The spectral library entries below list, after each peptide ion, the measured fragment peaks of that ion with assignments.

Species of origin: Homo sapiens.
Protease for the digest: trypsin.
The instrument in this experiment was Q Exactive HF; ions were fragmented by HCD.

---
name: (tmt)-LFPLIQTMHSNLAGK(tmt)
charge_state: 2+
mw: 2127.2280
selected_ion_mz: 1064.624
Mz: [110.072, 110.664, 120.081, 124.928, 136.076, 138.055, 138.058, 144.066, 156.077, 159.092, 168.065, 171.076, 173.150, 175.119, 176.160, 176.166, 183.149, 185.092, 186.076, 186.153, 188.160, 204.087, 211.144, 212.103, 230.170, 230.176, 242.150, 248.181, 248.187, 304.370, 315.259, 325.187, 342.270, 343.254, 376.275, 384.297, 433.297, 446.334, 452.287, 462.328, 471.329, 473.329, 490.323, 504.335, 587.376, 617.419, 618.397, 672.464, 697.409, 700.459, 731.459, 785.546, 813.543, 818.491, 930.822, 942.601, 955.550, 1026.623, 1042.651, 1043.655, 1087.595, 1187.644, 1709.931, 1957.109]
relInt: [334, 27, 100, 26, 69, 793, 43, 150, 33, 28, 185, 26, 62, 53, 28, 32, 73, 26, 96, 55, 61, 270, 100, 64, 999, 171, 33, 148, 63, 60, 251, 45, 25, 576, 154, 42, 149, 27, 43, 136, 78, 51, 330, 145, 60, 36, 33, 85, 38, 116, 32, 35, 60, 110, 29, 34, 98, 28, 30, 31, 46, 42, 31, 29]
annotation: ["immonium H", null, "immonium F", null, null, null, null, null, null, null, null, null, null, null, null, null, null, null, null, null, null, null, null, null, "whole tag", null, "int LAG", null, null, null, "a1", null, null, "b1", "y1", null, "y2", null, "int PLIQ", "a2", null, null, "b2", "y3", "b3", "y4", null, "a4", null, "b4", "y5", "a5", "b5", "y6", null, null, "y7", null, "b7", "b7 isotope", null, "y9", null, null]
Probability correct: 0.99

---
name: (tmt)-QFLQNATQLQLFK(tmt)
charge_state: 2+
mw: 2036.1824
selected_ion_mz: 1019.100
Mz: [110.072, 110.650, 120.081, 133.043, 136.076, 138.055, 148.080, 155.082, 159.092, 167.082, 168.066, 169.097, 173.150, 175.119, 175.156, 176.160, 185.092, 186.087, 186.153, 188.160, 188.166, 197.128, 204.087, 209.189, 212.103, 227.102, 230.113, 230.170, 230.177, 242.150, 243.109, 247.197, 248.181, 248.187, 298.139, 315.259, 317.202, 325.186, 330.234, 343.254, 358.229, 376.276, 384.297, 477.302, 490.290, 505.297, 523.344, 530.279, 590.387, 618.381, 636.429, 718.446, 746.441, 746.477, 764.490, 832.487, 860.484, 877.571, 903.524, 931.519, 1032.566, 1106.677, 1160.628, 1274.711]
relInt: [262, 30, 188, 42, 89, 101, 41, 45, 42, 40, 36, 41, 90, 46, 34, 52, 38, 41, 74, 94, 34, 34, 36, 152, 59, 64, 50, 999, 203, 44, 45, 83, 184, 113, 74, 39, 30, 38, 219, 60, 529, 319, 42, 158, 40, 390, 206, 31, 71, 211, 111, 34, 159, 39, 79, 44, 148, 60, 35, 72, 70, 38, 54, 31]
annotation: [null, null, "immonium F", null, null, null, null, null, null, null, null, null, null, null, null, null, null, "int NA", null, null, null, null, null, null, "int TQ-H2O", null, "int TQ", "whole tag", null, "int LQ", "int QN", null, null, null, null, null, null, null, "a1", null, "b1", "y1", null, "a2", null, "b2", "y2", null, "a3", "b3", "y3", "a4", "b4", "y4-H2O", "y4", "a5", "b5", "y5", "a6", "b6", "b7", "y7", "b8", null]
Probability correct: 0.99

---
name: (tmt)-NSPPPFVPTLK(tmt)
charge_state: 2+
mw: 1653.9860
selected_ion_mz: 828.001
Mz: [110.072, 120.081, 136.076, 159.092, 173.150, 175.119, 176.160, 186.153, 188.160, 195.113, 209.219, 226.118, 229.167, 230.170, 230.176, 245.129, 258.091, 259.197, 287.191, 301.243, 316.218, 329.238, 342.181, 343.255, 344.213, 358.212, 376.276, 403.250, 413.234, 413.255, 421.154, 431.245, 439.234, 441.250, 445.276, 455.266, 473.271, 489.360, 492.191, 498.288, 505.318, 510.308, 538.303, 564.355, 576.356, 590.408, 631.355, 659.350, 687.460, 739.419, 757.347, 774.374, 786.529, 842.383, 869.473, 899.450, 968.540, 996.503, 1020.512, 1030.652, 1127.704, 1224.756, 1230.648, 1327.701]
relInt: [233, 94, 80, 79, 97, 76, 41, 102, 61, 35, 88, 32, 38, 999, 152, 61, 70, 34, 256, 134, 61, 78, 56, 35, 170, 36, 304, 160, 49, 67, 33, 185, 32, 69, 267, 54, 309, 72, 33, 55, 70, 50, 39, 41, 70, 30, 163, 91, 401, 66, 31, 97, 43, 34, 62, 45, 35, 184, 31, 66, 60, 34, 32, 146]
annotation: [null, "immonium F", null, null, null, null, null, null, null, null, null, null, null, "whole tag", null, null, null, null, null, null, "a1", null, "int PPF", null, "b1", null, "y1", "a2", "b2-H2O", null, null, "b2", "int PPPF", "int PPFV", null, null, null, "y2", null, null, null, null, "int PPPFV", "y8++", null, "y3", null, null, "y4", null, null, null, "y5", null, "b6", null, "b7", null, null, "y7", "y8", "y9", null, null]
Probability correct: 0.99

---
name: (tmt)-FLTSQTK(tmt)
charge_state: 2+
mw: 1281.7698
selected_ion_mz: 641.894
Mz: [110.072, 120.081, 133.043, 136.076, 158.092, 169.097, 173.150, 175.119, 175.156, 176.160, 183.149, 186.153, 188.160, 209.196, 229.167, 230.170, 230.176, 247.197, 273.212, 280.220, 294.218, 301.206, 301.214, 316.217, 329.238, 344.212, 349.244, 364.265, 376.276, 377.239, 414.291, 415.286, 433.311, 442.298, 443.281, 462.328, 472.288, 477.324, 490.323, 511.345, 527.378, 528.372, 556.367, 566.843, 567.344, 587.428, 588.356, 591.371, 602.362, 605.382, 660.392, 678.402, 692.414, 695.428, 778.466, 790.387, 793.462, 806.461, 906.546, 925.519, 1053.615, 1124.652, 1125.652, 1128.660]
relInt: [123, 42, 24, 34, 28, 33, 76, 53, 25, 48, 27, 85, 60, 26, 35, 999, 94, 35, 24, 53, 24, 46, 24, 30, 37, 222, 140, 33, 151, 268, 86, 170, 31, 29, 303, 40, 24, 110, 132, 92, 57, 36, 95, 35, 37, 30, 23, 84, 24, 46, 33, 49, 108, 25, 30, 26, 131, 62, 91, 22, 40, 61, 89, 138]
annotation: [null, "immonium F", null, null, null, null, null, null, null, null, null, null, null, null, null, "whole tag", null, null, null, null, null, null, null, null, null, null, "a1", null, "y1", "b1", null, null, null, null, null, "a2", null, "y2", "b2", null, null, null, null, null, null, null, "y3-NH3", "b3", null, "y3", "b4-H2O", "b4", "y4", null, "a5", null, "y5", "b5", "y6", null, null, null, null, null]
Probability correct: 0.99

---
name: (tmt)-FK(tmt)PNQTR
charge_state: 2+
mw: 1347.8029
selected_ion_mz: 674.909
Mz: [110.072, 112.087, 116.071, 155.126, 156.123, 157.133, 158.092, 158.130, 158.136, 159.133, 173.150, 175.119, 176.160, 186.153, 188.160, 208.667, 208.672, 212.103, 229.167, 230.170, 248.181, 276.167, 313.243, 340.161, 349.243, 353.754, 367.752, 377.239, 394.265, 459.302, 473.300, 501.241, 505.333, 523.331, 537.329, 573.855, 576.371, 577.370, 579.381, 587.853, 596.859, 598.294, 615.321, 644.893, 652.893, 657.882, 666.395, 706.502, 734.496, 916.524, 945.591, 955.552, 972.580, 1073.650, 1119.647, 1130.648, 1131.653, 1159.641, 1173.658, 1174.655, 1176.668, 1190.684, 1191.683, 1193.693]
relInt: [55, 52, 47, 58, 71, 42, 56, 50, 64, 80, 41, 338, 56, 57, 103, 70, 54, 68, 42, 999, 44, 69, 45, 60, 95, 45, 69, 198, 99, 54, 65, 61, 47, 95, 145, 52, 135, 144, 125, 41, 95, 101, 295, 128, 64, 63, 283, 116, 166, 41, 49, 51, 95, 65, 162, 45, 62, 56, 175, 218, 182, 566, 806, 602]
annotation: [null, "immonium R-NH3", null, null, null, null, "y1-NH3", null, null, null, null, "y1", null, null, null, null, null, null, null, "whole tag", null, "y2", null, "int PNQ", "a1", null, null, "b1", null, null, "b4++", "y4-NH3", null, null, "b5++", null, null, null, null, "b6++", null, "y5-NH3", "y5", null, null, null, "parent-NH3++", "a2", "b2", null, "b4", "y6-NH3", "y6", "b5", null, null, null, null, null, null, null, null, null, null]
Probability correct: 0.95